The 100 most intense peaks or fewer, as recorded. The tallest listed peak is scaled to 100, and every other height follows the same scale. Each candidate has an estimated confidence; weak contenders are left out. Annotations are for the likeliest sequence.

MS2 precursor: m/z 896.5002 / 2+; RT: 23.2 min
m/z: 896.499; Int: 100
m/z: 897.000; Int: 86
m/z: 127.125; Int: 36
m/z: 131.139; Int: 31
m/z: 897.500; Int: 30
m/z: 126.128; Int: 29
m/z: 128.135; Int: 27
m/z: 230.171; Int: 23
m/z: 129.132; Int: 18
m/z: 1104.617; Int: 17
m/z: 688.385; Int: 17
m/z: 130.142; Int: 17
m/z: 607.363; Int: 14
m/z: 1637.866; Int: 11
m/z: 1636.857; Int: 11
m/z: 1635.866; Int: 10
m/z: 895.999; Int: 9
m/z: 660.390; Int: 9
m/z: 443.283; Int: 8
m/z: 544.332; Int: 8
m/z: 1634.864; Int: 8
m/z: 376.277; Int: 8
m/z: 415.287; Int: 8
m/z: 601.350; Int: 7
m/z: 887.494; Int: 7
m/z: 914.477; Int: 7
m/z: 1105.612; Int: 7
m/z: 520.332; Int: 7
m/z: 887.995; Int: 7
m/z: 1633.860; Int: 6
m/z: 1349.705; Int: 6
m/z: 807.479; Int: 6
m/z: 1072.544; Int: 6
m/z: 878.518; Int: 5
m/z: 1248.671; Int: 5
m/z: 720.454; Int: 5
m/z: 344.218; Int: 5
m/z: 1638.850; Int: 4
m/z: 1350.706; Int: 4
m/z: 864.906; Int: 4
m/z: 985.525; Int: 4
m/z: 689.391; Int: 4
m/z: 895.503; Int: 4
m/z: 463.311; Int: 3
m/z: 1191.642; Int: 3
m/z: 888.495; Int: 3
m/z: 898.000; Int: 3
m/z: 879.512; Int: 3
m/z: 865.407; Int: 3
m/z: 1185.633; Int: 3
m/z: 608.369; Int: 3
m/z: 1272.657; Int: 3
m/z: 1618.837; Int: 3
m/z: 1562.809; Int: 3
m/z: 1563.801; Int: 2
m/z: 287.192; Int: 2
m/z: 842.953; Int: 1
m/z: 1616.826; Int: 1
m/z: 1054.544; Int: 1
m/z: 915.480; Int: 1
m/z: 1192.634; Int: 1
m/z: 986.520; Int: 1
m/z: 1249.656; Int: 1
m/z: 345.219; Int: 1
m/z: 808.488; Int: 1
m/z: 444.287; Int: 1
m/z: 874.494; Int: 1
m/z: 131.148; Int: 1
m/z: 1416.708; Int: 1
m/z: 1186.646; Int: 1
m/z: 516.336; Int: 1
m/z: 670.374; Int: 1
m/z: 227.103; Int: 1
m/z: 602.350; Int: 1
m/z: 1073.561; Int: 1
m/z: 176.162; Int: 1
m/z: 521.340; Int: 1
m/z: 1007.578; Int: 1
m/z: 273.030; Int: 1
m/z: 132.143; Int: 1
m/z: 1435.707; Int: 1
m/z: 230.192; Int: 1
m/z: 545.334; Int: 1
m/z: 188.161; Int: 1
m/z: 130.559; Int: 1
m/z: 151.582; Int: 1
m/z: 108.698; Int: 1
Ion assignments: tag reporter (126.128); tag reporter (127.125); tag reporter (128.135); tag reporter (129.132); tag reporter (130.142); tag reporter (131.139); tag reporter (131.148); tag reporter isotope (132.143); internal-PE (227.103); cleaved tag (230.171); b1 (287.192); b2 (344.218); b2 isotope (345.219); y1 (376.277); a3 (415.287); b3 (443.283); b3 isotope (444.287); y2 (463.311); a4 (516.336); y3 (520.332); y3 isotope (521.340); b4 (544.332); b4 isotope (545.334); b5 (601.350); b5 isotope (602.350); y4 (607.363); y4 isotope (608.369); a6 (660.390); b6-H2O (670.374); b6 (688.385); b6 isotope (689.391); y5 (720.454); y6 (807.479); y6 isotope (808.488); y7 (878.518); p-H2O 2+ (887.494); p-H2O 2+ isotope (887.995); p-H2O 2+ 2nd isotope (888.495); p 2+ (896.499); p 2+ isotope (897.000); p 2+ 2nd isotope (897.500); p 2+ 3rd isotope (898.000); b8 (914.477); b8 isotope (915.480); b9 (985.525); b9 isotope (986.520); y8 (1007.578); b10-H2O (1054.544); b10 (1072.544); y9 (1104.617); y9 isotope (1105.612); b11 (1185.633); b11 isotope (1186.646); y10 (1191.642); y11 (1248.671); b12 (1272.657); y12 (1349.705); y12 isotope (1350.706); b14 (1416.708)
Ranked matches:
#1 [TMT6plex]-GGVTGSPEASISGSK[TMT6plex] (99%)
Mods: a TMT 6/10/11-plex tag on the N-terminus and a TMT 6/10/11-plex tag on K15
Molecular formula: C70[13C]8H132N18[15N]2O27
Calculated monoisotopic mass: 1790.9780 Da
Precursor mass error: +4.4 ppm
Share of listed intensity explained: 87%
Cleavages seen: 14 of 14
From protein: Neuroblast differentiation-associated protein AHNAK (AHNAK, Q09666)
Residues: 5726-5740

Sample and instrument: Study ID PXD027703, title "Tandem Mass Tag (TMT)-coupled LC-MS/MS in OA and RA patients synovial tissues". This one is from Homo sapiens. Recorded for this sample: run type: fraction series; material: synovial tissue; mixed groups: rheumatoid arthritis pools and osteoarthritis pools; extract: high pH reversed-phase peptide fraction. Cleaved with trypsin. MS/MS on Q Exactive, fragmentation by HCD.